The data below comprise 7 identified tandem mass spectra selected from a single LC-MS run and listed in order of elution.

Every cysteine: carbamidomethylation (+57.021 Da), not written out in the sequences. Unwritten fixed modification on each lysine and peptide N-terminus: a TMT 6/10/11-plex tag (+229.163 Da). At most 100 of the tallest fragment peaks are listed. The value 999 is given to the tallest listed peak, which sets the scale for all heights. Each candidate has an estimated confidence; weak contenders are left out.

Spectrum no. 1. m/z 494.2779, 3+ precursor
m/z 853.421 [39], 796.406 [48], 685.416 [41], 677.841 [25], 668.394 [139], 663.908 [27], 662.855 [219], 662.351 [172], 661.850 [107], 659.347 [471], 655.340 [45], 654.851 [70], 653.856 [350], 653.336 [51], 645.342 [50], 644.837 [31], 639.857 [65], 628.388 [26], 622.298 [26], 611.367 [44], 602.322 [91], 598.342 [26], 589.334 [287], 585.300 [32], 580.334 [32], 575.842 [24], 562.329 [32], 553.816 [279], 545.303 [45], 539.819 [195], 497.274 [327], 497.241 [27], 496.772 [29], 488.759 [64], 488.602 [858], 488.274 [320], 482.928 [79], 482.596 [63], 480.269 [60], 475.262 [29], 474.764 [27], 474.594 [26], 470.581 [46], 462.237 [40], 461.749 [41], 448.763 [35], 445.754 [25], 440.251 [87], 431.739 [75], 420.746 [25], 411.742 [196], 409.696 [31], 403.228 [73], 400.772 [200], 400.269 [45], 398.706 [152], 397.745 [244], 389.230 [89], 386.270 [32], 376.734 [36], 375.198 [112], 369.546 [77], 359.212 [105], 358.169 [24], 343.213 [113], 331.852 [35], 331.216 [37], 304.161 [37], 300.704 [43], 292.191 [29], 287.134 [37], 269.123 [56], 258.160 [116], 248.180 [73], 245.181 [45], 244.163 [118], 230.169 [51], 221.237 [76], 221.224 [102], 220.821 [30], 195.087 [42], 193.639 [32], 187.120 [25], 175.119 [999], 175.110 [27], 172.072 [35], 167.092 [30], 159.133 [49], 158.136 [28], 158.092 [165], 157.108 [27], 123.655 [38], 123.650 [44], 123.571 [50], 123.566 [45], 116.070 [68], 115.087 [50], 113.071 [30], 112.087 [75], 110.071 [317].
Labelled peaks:
| m/z | ion |
|---|---|
| 175.119 | y1 +R |
| 304.161 | y2 +E |
| 375.198 | y3 +A |
| 602.322 | y5 +NL |
| 659.347 | y6 +G |
| 796.406 | y7 +H |
| 398.706 | y7^2 |
| 853.421 | y8 +G |
| 386.270 | b1 +R |
| 193.639 | b1^2 |
| 258.160 | b2^2 +E |
| 685.416 | b4 +IG |
| 343.213 | b4^2 |
| 411.742 | b5^2 +H |
| 440.251 | b6^2 +G |
| 497.274 | b7^2 +N |
| 553.816 | b8^2 +L |
| 589.334 | b9^2 +A |
| 653.856 | b10^2 +E |
| 157.108 | y1-18 |
| 158.092 | y1-17 |
| 287.134 | y2-17 |
| 358.169 | y3-17 |
| 585.300 | y5-17 |
| 611.367 | b3-17 |
| 668.394 | b4-17 |
| 403.228 | b5-17^2 |
| 431.739 | b6-17^2 |
| 488.759 | b7-17^2 |
| 545.303 | b8-17^2 |
| 580.334 | b9-18^2 |
| 645.342 | b10-17^2 |
| 488.602 | precursor-17^3 |
| 167.092 | int(GH-28) |
| 172.072 | int(GN) |
| 195.087 | int(GH) |
| 110.071 | imm(H) |
| 112.087 | imm(R-17) |
| 230.169 | whole tag |
Top hit: REIGHGNLAER 99%
Mods: only the fixed ones
Order not shown by the fragments: none

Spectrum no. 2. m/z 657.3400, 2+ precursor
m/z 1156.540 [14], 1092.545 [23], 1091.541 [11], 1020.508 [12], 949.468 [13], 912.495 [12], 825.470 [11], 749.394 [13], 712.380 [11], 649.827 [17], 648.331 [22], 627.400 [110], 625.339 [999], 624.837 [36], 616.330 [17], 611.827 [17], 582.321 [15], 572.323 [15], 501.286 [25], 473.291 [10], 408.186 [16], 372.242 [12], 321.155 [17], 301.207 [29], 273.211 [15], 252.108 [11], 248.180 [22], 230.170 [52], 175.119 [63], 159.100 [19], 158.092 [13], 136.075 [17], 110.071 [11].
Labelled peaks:
| m/z | ion |
|---|---|
| 175.119 | y1 +R |
| 301.207 | b1 +A |
| 372.242 | b2 +A |
| 501.286 | b3 +E |
| 572.323 | b4 +A |
| 158.092 | y1-17 |
| 321.155 | y2-17 |
| 408.186 | y3-17 |
| 749.394 | y7-64 |
| 949.468 | y9-64 |
| 712.380 | b6-64 |
| 825.470 | b7-64 |
| 912.495 | b8-64 |
| 273.211 | a1 |
| 473.291 | a3 |
| 625.339 | precursor-64^2 |
| 648.331 | precursor-18^2 |
| 136.075 | imm(Y) |
| 230.170 | whole tag |
Top hit: AAEAM[Oxidation]GISYR 90%
Mods: oxidation on M5
Order not shown by the fragments: M5-Y9

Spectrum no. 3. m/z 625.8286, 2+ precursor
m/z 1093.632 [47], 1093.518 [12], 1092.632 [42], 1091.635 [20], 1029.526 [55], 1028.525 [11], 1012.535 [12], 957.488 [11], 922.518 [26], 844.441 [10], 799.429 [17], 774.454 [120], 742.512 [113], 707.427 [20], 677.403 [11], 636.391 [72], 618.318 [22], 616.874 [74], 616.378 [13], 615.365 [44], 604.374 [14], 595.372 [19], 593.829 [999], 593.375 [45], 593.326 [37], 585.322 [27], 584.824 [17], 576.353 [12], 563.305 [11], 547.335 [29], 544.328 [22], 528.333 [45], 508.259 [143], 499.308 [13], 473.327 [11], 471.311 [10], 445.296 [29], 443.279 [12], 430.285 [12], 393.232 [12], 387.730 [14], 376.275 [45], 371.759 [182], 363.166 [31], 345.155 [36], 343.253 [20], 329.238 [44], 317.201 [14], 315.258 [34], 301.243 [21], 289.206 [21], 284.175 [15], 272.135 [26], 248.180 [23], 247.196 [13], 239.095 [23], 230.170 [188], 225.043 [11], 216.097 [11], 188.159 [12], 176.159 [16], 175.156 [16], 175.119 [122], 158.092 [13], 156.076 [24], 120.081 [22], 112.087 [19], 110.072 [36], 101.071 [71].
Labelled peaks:
| m/z | ion |
|---|---|
| 175.119 | y1 +R |
| 317.201 | b1 +S |
| 563.305 | b3 +M[Oxidation]V |
| 158.092 | y1-17 |
| 272.135 | y2-17 |
| 499.308 | b3-64 |
| 799.429 | b5-64 |
| 1012.535 | b7-64 |
| 289.206 | a1 |
| 593.829 | precursor-64^2 |
| 112.087 | imm(R-17) |
| 230.170 | whole tag |
Top hit: SM[Oxidation]VWNVNR 90%
Mods: oxidation on M2
Order not shown by the fragments: M2-V3, W4-N7

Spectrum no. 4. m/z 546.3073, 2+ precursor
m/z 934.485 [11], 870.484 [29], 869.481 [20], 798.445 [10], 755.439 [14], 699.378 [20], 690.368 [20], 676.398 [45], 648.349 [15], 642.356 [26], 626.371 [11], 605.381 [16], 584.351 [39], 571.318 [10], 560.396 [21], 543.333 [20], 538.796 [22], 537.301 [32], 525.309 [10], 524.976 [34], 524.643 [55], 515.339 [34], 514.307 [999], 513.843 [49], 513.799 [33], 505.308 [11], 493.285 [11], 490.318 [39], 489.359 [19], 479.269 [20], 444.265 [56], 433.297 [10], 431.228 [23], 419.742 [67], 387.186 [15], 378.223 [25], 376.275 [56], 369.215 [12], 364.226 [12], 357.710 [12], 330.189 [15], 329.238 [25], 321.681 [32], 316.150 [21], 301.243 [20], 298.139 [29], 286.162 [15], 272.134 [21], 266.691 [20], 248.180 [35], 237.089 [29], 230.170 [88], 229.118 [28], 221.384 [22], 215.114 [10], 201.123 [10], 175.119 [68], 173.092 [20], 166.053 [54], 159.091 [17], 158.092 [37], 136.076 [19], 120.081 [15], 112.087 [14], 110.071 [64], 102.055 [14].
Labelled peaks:
| m/z | ion |
|---|---|
| 175.119 | y1 +R |
| 648.349 | y6 |
| 329.238 | b1 +V |
| 444.265 | b2 +D |
| 543.333 | b3 +V |
| 690.368 | b4 +M[Oxidation] |
| 158.092 | y1-17 |
| 215.114 | y2-17 |
| 272.134 | y3-17 |
| 584.351 | y6-64 |
| 699.378 | y7-64 |
| 626.371 | b4-64 |
| 301.243 | a1 |
| 515.339 | a3 |
| 514.307 | precursor-64^2 |
| 537.301 | precursor-18^2 |
| 112.087 | imm(R-17) |
| 230.170 | whole tag |
Top hit: VDVM[Oxidation]LGGR 90%
Mods: oxidation on M4
Order not shown by the fragments: L5-G7

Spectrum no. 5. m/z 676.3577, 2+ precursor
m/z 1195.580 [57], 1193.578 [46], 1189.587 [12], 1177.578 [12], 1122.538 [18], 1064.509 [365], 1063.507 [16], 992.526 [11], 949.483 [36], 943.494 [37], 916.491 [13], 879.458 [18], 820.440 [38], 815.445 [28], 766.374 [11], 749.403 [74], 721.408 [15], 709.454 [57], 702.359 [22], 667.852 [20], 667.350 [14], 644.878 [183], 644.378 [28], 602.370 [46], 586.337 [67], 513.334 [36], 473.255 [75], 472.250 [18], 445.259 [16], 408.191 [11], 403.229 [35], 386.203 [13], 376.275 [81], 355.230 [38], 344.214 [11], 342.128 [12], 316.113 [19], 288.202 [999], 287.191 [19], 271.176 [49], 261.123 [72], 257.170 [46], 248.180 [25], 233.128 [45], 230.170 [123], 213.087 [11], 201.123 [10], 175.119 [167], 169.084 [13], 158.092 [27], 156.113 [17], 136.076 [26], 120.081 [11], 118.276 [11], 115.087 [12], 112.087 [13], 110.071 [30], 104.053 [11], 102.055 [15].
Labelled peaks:
| m/z | ion |
|---|---|
| 175.119 | y1 +R |
| 288.202 | y2 +L |
| 403.229 | y3 +D |
| 766.374 | y6 +YAE |
| 879.458 | y7 +L |
| 287.191 | b1 +G |
| 344.214 | b2 +G |
| 473.255 | b3 +E |
| 586.337 | b4 +L |
| 749.403 | b5 +Y |
| 820.440 | b6 +A |
| 949.483 | b7 +E |
| 1064.509 | b8 +D |
| 158.092 | y1-17 |
| 271.176 | y2-17 |
| 386.203 | y3-17 |
| 445.259 | a3 |
| 721.408 | a5 |
| 667.350 | precursor-18^2 |
| 316.113 | int(AED) |
| 102.055 | imm(E) |
| 112.087 | imm(R-17) |
| 136.076 | imm(Y) |
| 230.170 | whole tag |
| 667.852 | precursor-18^2+i |
Top hit: GGELYAEDLR 99%
Mods: only the fixed ones
Order not shown by the fragments: none

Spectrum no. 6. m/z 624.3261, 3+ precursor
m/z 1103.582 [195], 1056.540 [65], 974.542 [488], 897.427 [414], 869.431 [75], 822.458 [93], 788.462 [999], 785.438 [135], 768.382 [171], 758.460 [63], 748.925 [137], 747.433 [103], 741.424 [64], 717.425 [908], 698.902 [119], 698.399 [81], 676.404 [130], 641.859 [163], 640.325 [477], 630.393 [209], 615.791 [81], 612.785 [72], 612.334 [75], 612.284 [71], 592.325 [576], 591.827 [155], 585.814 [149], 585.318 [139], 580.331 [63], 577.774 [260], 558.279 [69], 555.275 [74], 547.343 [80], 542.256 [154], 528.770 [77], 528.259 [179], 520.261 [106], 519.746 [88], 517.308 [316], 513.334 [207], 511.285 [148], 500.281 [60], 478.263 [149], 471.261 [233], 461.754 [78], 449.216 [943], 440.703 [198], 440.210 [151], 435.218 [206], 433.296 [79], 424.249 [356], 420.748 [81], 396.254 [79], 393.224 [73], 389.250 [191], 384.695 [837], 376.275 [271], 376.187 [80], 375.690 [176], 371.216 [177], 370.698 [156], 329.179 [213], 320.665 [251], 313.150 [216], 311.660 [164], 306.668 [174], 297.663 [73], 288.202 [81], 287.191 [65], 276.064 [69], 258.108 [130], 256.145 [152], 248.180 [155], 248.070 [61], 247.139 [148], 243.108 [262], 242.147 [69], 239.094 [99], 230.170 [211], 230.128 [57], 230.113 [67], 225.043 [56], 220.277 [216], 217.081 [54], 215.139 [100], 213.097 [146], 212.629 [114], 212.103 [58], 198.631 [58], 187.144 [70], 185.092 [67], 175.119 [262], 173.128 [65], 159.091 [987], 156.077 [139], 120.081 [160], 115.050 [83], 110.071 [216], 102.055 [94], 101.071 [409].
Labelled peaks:
| m/z | ion |
|---|---|
| 175.119 | y1 +R |
| 288.202 | y2 +I |
| 389.250 | y3 +T |
| 517.308 | y4 +Q |
| 630.393 | y5 +L |
| 717.425 | y6 +S |
| 788.462 | y7 +A |
| 974.542 | y8 +W |
| 1103.582 | y9 +E |
| 287.191 | b1 +G |
| 424.249 | b2 +H |
| 212.629 | b2^2 |
| 511.285 | b3 +S |
| 256.145 | b3^2 |
| 640.325 | b4 +E |
| 320.665 | b4^2 |
| 768.382 | b5 +Q |
| 384.695 | b5^2 |
| 897.427 | b6 +E |
| 449.216 | b6^2 |
| 542.256 | b7^2 +W |
| 577.774 | b8^2 +A |
| 500.281 | y4-17 |
| 247.139 | b3-18^2 |
| 311.660 | b4-18^2 |
| 375.690 | b5-18^2 |
| 440.210 | b6-18^2 |
| 440.703 | b6-17^2 |
| 612.284 | b9-18^2 |
| 396.254 | a2 |
| 869.431 | a6 |
| 187.144 | int(TI-28) |
| 212.103 | int(QT-18) |
| 215.139 | int(TI) |
| 217.081 | int(SE) |
| 230.113 | int(QT) |
| 242.147 | int(LQ) |
| 258.108 | int(EQ) |
| 329.179 | int(SLQ) |
| 101.071 | imm(Q) |
| 102.055 | imm(E) |
| 110.071 | imm(H) |
| 159.091 | imm(W) |
| 230.170 | whole tag |
| 612.785 | b9-18^2+i |
Top hit: GHSEQEWASLQTIR 99%
Mods: only the fixed ones
Order not shown by the fragments: none

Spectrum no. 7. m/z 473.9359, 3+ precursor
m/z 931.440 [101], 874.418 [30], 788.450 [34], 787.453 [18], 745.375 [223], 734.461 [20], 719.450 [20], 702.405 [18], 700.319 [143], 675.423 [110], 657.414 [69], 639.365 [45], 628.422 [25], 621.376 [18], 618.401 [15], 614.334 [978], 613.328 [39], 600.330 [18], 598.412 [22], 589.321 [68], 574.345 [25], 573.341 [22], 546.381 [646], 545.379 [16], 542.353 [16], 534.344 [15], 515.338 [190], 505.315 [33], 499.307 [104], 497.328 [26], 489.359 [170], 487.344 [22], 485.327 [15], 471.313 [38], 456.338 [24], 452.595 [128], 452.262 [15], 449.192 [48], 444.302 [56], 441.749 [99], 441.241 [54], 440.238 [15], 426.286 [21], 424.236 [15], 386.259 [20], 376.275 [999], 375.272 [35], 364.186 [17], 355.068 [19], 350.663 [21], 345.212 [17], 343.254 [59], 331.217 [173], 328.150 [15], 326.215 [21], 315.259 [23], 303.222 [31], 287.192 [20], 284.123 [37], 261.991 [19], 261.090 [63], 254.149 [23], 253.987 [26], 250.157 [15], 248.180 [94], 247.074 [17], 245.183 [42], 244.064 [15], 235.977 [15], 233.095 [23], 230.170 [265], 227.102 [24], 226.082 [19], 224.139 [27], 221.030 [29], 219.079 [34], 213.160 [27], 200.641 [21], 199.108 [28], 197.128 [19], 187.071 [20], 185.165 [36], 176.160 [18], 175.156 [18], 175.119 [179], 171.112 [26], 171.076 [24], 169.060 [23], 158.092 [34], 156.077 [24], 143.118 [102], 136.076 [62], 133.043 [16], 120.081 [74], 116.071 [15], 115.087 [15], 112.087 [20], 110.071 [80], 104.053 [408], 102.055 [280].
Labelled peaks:
| m/z | ion |
|---|---|
| 376.275 | y1 +K |
| 489.359 | y2 +L |
| 245.183 | y2^2 |
| 546.381 | y3 +G |
| 675.423 | y4 +E |
| 331.217 | b1 +T |
| 499.307 | b3 +PA |
| 614.334 | b4 +D |
| 745.375 | b5 +M |
| 874.418 | b6 +E |
| 931.440 | b7 +G |
| 657.414 | y4-18 |
| 788.450 | y5-18 |
| 303.222 | a1 |
| 471.313 | a3 |
| 143.118 | int(GL-28) |
| 171.112 | int(GL) |
| 187.071 | int(AD) |
| 219.079 | int(DM-28) |
| 233.095 | int(ME-28) |
| 247.074 | int(DM) |
| 261.090 | int(ME) |
| 284.123 | int(PAD) |
| 102.055 | imm(E) |
| 104.053 | imm(M) |
| 230.170 | whole tag |
Top hit: TPADMEGLK 99%
Mods: only the fixed ones
Order not shown by the fragments: P2-A3

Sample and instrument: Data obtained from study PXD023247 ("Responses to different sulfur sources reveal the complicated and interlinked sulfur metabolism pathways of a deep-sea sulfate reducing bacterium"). The material is from Oceanidesulfovibrio marinus. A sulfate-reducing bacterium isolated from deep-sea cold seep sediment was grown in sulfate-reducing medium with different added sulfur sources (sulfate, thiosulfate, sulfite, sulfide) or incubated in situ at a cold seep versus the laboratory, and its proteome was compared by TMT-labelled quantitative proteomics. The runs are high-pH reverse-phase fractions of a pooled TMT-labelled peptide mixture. Conditions of this sample: run type: fraction series; strain: CS1; material: cells. Enzyme used for proteolysis: trypsin. Spectra were acquired by HCD fragmentation; the instrument was Q Exactive Plus.